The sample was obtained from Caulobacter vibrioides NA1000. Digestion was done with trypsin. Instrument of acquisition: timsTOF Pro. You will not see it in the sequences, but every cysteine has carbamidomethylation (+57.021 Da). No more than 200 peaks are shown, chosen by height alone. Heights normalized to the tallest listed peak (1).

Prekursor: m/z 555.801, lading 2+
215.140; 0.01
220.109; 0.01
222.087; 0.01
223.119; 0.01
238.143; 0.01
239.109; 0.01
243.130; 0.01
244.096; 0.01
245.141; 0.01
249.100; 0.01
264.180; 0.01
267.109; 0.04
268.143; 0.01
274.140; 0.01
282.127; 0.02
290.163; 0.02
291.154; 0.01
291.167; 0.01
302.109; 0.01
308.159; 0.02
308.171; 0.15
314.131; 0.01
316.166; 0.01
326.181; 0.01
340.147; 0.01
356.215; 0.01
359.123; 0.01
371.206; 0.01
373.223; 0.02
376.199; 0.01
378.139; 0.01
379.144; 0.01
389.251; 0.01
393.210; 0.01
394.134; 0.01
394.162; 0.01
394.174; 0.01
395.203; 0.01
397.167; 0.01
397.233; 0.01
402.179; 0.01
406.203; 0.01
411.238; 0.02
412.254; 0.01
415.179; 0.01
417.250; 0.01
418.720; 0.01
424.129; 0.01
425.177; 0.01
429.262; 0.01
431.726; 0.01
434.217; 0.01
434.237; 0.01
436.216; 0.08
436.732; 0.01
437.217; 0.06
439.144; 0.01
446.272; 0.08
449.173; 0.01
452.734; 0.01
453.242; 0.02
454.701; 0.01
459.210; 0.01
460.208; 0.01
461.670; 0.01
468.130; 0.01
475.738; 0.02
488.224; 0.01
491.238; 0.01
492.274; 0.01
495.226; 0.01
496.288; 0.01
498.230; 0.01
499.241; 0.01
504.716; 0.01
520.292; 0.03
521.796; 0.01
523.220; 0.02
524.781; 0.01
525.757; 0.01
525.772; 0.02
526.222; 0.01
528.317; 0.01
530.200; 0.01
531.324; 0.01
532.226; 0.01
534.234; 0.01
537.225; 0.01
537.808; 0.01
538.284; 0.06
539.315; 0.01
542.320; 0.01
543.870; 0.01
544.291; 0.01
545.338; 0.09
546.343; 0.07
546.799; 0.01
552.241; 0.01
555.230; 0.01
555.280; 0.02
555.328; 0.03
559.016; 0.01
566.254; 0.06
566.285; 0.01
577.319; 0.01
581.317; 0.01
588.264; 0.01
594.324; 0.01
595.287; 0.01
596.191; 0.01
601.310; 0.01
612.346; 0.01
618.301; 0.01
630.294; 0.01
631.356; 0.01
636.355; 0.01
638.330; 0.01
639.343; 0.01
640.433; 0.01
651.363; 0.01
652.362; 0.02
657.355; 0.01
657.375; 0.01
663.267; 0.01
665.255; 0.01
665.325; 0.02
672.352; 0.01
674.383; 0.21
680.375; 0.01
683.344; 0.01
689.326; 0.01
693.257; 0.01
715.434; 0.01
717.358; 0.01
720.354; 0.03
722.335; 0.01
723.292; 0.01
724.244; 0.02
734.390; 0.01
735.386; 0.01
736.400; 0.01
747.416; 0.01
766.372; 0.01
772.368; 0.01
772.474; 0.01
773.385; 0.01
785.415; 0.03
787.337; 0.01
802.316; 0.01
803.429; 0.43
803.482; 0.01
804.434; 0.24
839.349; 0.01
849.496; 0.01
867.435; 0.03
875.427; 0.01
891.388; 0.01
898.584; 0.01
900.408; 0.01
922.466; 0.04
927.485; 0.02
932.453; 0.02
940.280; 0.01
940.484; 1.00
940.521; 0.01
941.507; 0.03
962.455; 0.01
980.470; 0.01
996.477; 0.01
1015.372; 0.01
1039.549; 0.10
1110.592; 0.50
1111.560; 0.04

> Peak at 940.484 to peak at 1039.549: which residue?
For a gap of 99.065, the match is valine (V), with residue mass 99.068.

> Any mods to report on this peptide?
No, there is none to report.

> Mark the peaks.
215.14 -> LT internal; 249.10 -> HE-H2O internal; 267.11 -> HE internal; 290.16 -> b(3)-H2O; 291.17 -> b(3)-H2O M+1; 308.17 -> b(3); 389.25 -> y(3); 393.21 -> y(7)-H2O(2+); 415.18 -> EEVG internal; 446.27 -> y(4); 528.32 -> y(5)-NH3; 545.34 -> y(5); 546.80 -> p-H2O(2+); 566.25 -> b(5); 657.36 -> y(6)-NH3; 665.33 -> b(6); 674.38 -> y(6); 785.42 -> y(7)-H2O; 803.43 -> y(7); 804.43 -> y(7) M+1; 922.47 -> y(8)-H2O; 940.48 -> y(8); 1039.55 -> y(9); 1110.59 -> p

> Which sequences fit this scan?
1. AVHEEVGLTR (0.99)

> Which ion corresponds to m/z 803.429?
m/z 803.429 is y(7): the last 7 residues (EEVGLTR), charge 1+.

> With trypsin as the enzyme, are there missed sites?
Missed cleavages: none.

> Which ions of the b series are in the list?
b3, b5 and b6.